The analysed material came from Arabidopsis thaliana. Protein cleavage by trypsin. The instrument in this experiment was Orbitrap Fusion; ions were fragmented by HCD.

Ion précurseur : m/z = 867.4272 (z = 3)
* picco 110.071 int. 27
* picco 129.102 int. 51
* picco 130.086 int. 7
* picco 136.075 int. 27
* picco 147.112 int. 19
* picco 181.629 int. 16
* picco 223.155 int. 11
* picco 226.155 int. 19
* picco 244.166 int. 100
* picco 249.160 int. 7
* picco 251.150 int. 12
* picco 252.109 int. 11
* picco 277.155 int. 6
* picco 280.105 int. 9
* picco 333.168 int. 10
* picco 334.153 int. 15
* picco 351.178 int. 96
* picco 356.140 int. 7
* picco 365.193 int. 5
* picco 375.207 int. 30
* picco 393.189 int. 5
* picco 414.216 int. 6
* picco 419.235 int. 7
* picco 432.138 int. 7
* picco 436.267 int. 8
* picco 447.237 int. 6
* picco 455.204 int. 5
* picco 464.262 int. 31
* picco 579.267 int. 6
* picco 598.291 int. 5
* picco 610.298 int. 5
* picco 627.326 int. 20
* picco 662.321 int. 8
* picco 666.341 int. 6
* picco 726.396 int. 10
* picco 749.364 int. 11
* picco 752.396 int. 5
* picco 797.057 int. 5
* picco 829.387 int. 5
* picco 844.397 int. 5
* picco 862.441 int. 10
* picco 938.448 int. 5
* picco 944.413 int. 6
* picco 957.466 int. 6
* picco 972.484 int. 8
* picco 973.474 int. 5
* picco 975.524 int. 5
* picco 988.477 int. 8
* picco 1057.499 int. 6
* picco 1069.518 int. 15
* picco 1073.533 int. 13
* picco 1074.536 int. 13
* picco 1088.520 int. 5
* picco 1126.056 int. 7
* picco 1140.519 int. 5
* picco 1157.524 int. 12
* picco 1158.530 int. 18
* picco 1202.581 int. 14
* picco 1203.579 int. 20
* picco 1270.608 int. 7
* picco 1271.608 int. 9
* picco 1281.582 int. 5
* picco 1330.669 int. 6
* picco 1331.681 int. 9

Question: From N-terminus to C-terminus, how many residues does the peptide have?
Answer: Its length is 22 residues.

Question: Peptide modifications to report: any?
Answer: Nope.

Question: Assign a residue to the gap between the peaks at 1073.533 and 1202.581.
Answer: Difference 129.048, in line with glutamate (E) (residue mass 129.043).

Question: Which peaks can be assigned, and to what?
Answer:
ion	m/z
y1	147.11
y2	244.17
y3	375.21
y6	752.40
y8	972.48
y9	1073.53
y10	1202.58
y11	1330.67
b3	351.18
b4	464.26
b5	627.33
b6	726.40
b10	1157.52
b10^2	579.27
b11	1270.61
y1-18	129.10
y1-17	130.09
y2-18	226.16
b3-18	333.17
b3-17	334.15
b4-17	447.24
b5-17	610.30
a4	436.27
internal HI-28	223.16
internal IY-28	249.16
internal HI	251.15
internal NH	252.11
internal IY	277.16
internal NHI	365.19
internal HIY	414.22
internal NSDD	432.14
Imm-H	110.07
Imm-Y	136.08
y9+i	1074.54
b10+i	1158.53
y10+i	1203.58
b11+i	1271.61
y11+i	1331.68

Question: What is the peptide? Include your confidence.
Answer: VNHIYVNSDDIKETGYTYIMPK, probability 99%

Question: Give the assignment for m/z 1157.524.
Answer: What appears at m/z 1157.524 is b10, namely the first 10 residues (VNHIYVNSDD), charge 1+.

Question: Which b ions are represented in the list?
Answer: b3, b4, b5, b6, b10 and b11.

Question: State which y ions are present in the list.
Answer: y1, y2, y3, y6, y8, y9, y10 and y11.